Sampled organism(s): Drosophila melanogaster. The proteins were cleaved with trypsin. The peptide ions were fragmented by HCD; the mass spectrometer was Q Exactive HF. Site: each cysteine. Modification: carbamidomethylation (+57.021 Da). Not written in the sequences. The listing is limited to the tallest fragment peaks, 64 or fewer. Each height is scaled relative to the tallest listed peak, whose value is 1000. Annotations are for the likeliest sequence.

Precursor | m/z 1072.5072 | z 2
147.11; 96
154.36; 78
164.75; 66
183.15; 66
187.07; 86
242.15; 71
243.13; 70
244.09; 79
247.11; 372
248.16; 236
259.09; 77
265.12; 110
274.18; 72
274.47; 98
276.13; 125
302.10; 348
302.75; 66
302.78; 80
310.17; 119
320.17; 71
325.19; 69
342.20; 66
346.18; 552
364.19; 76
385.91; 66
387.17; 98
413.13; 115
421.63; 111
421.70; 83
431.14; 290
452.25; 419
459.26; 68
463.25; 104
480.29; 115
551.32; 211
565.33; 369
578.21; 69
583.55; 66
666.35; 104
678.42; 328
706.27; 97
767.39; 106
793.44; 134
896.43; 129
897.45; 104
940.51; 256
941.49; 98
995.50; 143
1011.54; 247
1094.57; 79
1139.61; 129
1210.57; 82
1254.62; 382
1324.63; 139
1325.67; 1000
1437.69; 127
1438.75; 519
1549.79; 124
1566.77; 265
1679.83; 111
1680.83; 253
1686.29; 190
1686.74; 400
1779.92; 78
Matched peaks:
y1	147.11
internal-GE	187.07
internal-QL	242.15
internal-DQ	244.09
y2	248.16
internal-EE	259.09
internal-FQ	276.13
b3	302.10
internal-DIL	342.20
b4-H2O	413.13
b4	431.14
y4	452.25
y5	565.33
b5	578.21
y6	678.42
b6	706.27
y7	793.44
y8	940.51
y9	1011.54
y10	1139.61
y11	1254.62
y12	1325.67
y13	1438.75
y14-NH3	1549.79
What it could be: {"DGEEFQLADQAFDILGFTK": 0.99}
Elemental formula: C97H142N22O33
Calculated monoisotopic mass: 2143.0110 Da
Mass error: -5.2 ppm
Matched intensity: 52%
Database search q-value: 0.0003
Observed mass: 2143.000 Da
Peptide ends: one end was not made by the enzyme